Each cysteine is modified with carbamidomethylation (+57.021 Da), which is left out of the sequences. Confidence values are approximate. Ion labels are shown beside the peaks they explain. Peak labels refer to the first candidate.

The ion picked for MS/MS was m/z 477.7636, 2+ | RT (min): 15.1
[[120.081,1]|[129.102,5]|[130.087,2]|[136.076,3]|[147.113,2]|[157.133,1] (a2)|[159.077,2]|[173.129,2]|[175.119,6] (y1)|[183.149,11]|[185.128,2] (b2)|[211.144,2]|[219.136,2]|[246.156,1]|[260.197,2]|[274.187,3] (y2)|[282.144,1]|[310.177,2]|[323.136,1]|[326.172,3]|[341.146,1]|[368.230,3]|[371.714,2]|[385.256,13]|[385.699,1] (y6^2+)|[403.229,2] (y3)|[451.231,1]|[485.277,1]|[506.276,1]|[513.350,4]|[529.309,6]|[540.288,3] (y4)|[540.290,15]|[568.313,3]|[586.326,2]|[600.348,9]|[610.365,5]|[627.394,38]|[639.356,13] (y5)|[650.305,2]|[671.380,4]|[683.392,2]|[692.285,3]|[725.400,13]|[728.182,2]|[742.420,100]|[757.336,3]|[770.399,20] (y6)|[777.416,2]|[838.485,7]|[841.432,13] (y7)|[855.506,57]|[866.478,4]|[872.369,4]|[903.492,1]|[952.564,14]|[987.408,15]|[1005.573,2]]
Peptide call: LAMVHEVR (0.90)
PTMs: none | Formula: C41H71N13O11S | Monoisotopic mass: 953.5117 Da | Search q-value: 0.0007 | Observed mass: 953.513 Da | Termini: one end was not made by the enzyme

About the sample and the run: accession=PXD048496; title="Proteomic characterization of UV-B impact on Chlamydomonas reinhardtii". The biological material was derived from Chlamydomonas reinhardtii. Conditions of this sample: material: cells, membrane-enriched pellet; treatment: control (UV-B blocked); time: 16 h; medium: High Salt Medium. The peptides come from proteins digested with trypsin. Acquired on Q Exactive HF.